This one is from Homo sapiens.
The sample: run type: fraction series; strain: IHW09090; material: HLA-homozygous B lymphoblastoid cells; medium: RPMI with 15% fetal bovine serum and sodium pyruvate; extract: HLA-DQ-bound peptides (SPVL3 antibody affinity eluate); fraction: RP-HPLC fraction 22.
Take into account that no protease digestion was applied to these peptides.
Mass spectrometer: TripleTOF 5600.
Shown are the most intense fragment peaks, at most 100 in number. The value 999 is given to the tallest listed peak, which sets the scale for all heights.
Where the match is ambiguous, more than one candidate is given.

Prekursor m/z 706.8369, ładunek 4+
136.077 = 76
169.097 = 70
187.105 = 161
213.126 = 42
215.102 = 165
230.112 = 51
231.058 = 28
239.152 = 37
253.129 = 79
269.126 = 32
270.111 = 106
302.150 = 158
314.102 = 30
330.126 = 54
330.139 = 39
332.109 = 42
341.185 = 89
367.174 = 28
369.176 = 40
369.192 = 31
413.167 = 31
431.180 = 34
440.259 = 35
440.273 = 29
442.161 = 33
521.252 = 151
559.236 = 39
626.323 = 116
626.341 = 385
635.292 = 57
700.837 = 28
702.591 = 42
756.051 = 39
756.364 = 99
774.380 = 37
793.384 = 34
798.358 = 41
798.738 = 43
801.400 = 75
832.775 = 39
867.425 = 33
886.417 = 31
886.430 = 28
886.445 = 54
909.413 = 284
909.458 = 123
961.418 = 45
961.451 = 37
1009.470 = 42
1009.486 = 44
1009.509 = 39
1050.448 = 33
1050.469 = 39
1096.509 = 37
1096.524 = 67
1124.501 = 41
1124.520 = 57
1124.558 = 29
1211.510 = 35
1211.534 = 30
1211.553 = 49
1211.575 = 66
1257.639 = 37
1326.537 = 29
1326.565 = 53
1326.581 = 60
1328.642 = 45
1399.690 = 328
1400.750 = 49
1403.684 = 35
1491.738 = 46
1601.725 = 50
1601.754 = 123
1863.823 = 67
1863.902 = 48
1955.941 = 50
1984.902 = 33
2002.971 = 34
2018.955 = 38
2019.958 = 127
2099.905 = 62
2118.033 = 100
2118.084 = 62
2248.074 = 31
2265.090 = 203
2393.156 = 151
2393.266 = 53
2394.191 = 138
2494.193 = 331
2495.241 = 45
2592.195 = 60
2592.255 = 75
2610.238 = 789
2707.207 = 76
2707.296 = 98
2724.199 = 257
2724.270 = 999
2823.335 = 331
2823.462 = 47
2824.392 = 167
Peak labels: 302.150 y2 | 626.341 y5 | 886.430 y7 | 1257.639 y10 | 1328.642 y11 | 1399.690 y12 | 1601.754 y14 | 1863.823 y16 | 2019.958 y17 | 2610.238 y22 | 215.102 b2 | 330.126 b3 | 431.180 b4 | 559.236 b5 | 369.192 y6-18^2+ | 2248.074 y19-18 | 1124.558 y19-18^2+ | 2592.195 y22-18 | 2707.207 y23-18 | 413.167 b4-18 | 961.451 b17-17^2+ | 187.105 a2 | 230.112 internal AAS | 332.109 internal DDT
Likeliest peptide: VDDTQFVRFDSDAASQRMEPRAPW
Probability: 99%
Chemical formula: C122H182N36O40S | Theoretical neutral mass: 2823.3035 Da | Mass error: +5.3 ppm | Species: Homo sapiens | Observed mass: 2823.318 Da